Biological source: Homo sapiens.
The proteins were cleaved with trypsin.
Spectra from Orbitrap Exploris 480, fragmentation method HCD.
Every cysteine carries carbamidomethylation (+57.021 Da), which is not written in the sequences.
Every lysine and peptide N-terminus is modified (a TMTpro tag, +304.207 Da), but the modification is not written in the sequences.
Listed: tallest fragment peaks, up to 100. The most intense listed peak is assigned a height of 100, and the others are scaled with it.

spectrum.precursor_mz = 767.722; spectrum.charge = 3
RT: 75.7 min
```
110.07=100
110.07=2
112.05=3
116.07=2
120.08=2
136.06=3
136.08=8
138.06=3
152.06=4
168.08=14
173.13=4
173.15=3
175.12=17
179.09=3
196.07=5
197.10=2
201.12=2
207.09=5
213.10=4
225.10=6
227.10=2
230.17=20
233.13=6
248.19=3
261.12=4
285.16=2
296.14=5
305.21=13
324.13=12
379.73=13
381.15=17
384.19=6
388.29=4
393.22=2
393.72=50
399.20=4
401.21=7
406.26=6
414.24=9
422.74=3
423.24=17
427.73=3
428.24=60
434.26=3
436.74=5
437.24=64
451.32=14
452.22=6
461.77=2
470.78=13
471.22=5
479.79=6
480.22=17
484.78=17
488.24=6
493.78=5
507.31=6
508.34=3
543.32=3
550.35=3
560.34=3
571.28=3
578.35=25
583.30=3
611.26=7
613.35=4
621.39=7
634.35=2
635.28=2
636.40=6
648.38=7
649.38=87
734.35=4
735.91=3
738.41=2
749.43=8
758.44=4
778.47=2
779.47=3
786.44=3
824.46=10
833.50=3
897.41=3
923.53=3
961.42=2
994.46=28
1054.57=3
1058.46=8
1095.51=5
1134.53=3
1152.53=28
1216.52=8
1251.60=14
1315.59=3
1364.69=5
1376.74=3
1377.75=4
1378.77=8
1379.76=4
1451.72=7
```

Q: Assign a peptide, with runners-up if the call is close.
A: TTAAHSLVGTPYYM[+15.9949]SPER
Match probability: 99%

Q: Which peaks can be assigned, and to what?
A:
Imm-H 110.07
Imm-Y 136.08
internal SL-CO 173.13
y1 175.12
internal HS-CO 197.10
internal SL 201.12
internal HS-H2O 207.09
internal HS 225.10
internal PE 227.10
internal PY-CO 233.13
internal PY 261.12
internal AHS 296.14
intact tag 305.21
y3-NH3 384.19
b5^2+ 393.72
y3 401.21
b1 406.26
b6-H2O^2+ 428.24
b6^2+ 437.24
y4-NH3 471.22
b7-H2O^2+ 484.78
y4 488.24
b7^2+ 493.78
b2 507.31
b8^2+ 543.32
a3 550.35
b3-H2O 560.34
y5-CH4SO 571.28
b3 578.35
b10-H2O^2+ 613.35
a4 621.39
y5 635.28
b4 649.38
y6-CH4SO 734.35
b5 786.44
y7-CH4SO 897.41
y8-CH4SO 994.46
y8 1058.46
y9-CH4SO 1095.51
y10-CH4SO 1152.53
y10 1216.52
y11-CH4SO 1251.60
y11 1315.59
y12-CH4SO 1364.69
y13-CH4SO 1451.72

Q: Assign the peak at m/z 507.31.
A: m/z: 507.31 | Ion: b2 | Description: the first 2 residues (TT), charge 1+

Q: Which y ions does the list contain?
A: y1, y3, y4, y5, y8, y10 and y11.